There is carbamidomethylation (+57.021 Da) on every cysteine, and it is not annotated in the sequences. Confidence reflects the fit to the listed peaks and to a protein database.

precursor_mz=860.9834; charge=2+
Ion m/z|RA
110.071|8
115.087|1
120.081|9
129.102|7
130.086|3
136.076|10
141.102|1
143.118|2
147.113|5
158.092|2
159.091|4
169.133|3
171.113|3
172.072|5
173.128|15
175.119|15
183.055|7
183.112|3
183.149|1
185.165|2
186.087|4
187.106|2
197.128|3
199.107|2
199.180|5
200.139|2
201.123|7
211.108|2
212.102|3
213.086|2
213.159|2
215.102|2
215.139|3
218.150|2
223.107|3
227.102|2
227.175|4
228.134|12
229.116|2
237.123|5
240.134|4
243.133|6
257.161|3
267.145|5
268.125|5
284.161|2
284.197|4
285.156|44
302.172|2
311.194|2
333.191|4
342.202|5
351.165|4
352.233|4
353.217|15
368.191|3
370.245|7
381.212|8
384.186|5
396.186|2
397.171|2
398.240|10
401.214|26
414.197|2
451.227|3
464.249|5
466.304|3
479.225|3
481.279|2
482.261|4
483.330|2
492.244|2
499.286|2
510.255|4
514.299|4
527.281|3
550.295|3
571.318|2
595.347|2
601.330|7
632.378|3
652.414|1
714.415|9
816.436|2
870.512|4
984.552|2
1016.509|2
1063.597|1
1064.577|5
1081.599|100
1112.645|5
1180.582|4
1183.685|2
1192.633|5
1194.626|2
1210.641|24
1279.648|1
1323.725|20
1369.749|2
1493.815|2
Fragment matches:
- 175.119: y(1)+ +R
- 401.214: y(3)+ +PE
- 514.299: y(4)+ +I
- 601.330: y(5)+ +S
- 714.415: y(6)+ +L
- 870.512: y(8)+ +GV
- 984.552: y(9)+ +N
- 1081.599: y(10)+ +P
- 1210.641: y(11)+ +E
- 1323.725: y(12)+ +L
- 228.134: b(2)+ +LN
- 285.156: b(3)+ +G
- 398.240: b(4)+ +L
- 158.092: y(1)-NH3+
- 384.186: y(3)-NH3+
- 1063.597: y(10)-H2O+
- 1064.577: y(10)-NH3+
- 1192.633: y(11)-H2O+
- 211.108: b(2)-NH3+
- 267.145: b(3)-H2O+
- 381.212: b(4)-NH3+
- 200.139: a(2)+
- 257.161: a(3)+
- 370.245: a(4)+
- 143.118: internal-GL-CO
- 171.113: internal-GL
- 172.072: internal-NG
- 173.128: internal-LS-CO
- 183.112: internal-LS-H2O
- 185.165: internal-VL-CO
- 199.107: internal-EP-CO
- 199.180: internal-LL-CO
- 201.123: internal-LS
- 212.102: internal-PN
- 213.159: internal-VL
- 215.139: internal-LE-CO
- 227.102: internal-EP
- 227.175: internal-LL
- 243.133: internal-LE
- 284.197: internal-GLL
- 368.191: internal-PNGV
- 481.279: internal-PNGVL
Best candidate: LNGLLEPNGVLSIPER (confidence 0.99)
Formula: C76H129N21O24
Calculated monoisotopic mass: 1719.9519 Da
Precursor mass error: +0.2 ppm
Matched intensity: 66%
Bond coverage: 12 of 15
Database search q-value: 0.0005
Residues whose order the peaks leave open: L1-N2, G9-V10, P14-E15

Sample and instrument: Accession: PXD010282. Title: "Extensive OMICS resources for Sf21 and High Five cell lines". Species listed for the study: Spodoptera frugiperda and Trichoplusia ni. Proteolysis: trypsin. Fragment peaks have been charge-reduced to 1+ wherever their charge could be determined.